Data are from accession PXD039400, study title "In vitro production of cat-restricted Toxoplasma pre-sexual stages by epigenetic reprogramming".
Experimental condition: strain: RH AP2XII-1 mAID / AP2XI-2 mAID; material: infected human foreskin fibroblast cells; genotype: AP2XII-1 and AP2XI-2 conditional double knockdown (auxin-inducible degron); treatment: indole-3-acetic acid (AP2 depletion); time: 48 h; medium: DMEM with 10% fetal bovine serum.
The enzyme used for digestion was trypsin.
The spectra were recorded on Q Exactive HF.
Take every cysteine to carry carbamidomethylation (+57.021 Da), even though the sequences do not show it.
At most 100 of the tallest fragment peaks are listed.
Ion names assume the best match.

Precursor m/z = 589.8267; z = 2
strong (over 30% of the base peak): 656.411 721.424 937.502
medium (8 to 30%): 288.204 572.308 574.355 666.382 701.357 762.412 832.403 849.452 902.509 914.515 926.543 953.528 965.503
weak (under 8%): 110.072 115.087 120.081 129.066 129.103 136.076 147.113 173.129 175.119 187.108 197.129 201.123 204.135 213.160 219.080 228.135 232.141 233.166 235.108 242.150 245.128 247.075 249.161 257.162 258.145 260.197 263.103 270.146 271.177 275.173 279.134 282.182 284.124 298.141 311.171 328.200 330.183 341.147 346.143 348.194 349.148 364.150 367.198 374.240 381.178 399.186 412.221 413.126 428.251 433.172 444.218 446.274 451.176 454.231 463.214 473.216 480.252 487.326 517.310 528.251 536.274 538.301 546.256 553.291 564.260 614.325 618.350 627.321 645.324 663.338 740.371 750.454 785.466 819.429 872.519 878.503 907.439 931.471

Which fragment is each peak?
y_1 (147.113), y_2 (275.173), y_3 (374.240), y_4 (487.326), y_5 (574.355), y_6 (721.424), y_8 (937.502), b_3 (242.150), y_1-H2O (129.103), y_2-H2O (257.162), y_2-NH3 (258.145), b_4-H2O (311.171), a_2 (115.087), internal FSL-H2O (330.183), internal SEF-H2O (346.143), internal FSL (348.194), internal SEF (364.150), internal SLVQ (428.251), imm. F (120.081)

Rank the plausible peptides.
{"AAVSEFSLVQK": 0.99}

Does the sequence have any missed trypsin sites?
No missed sites.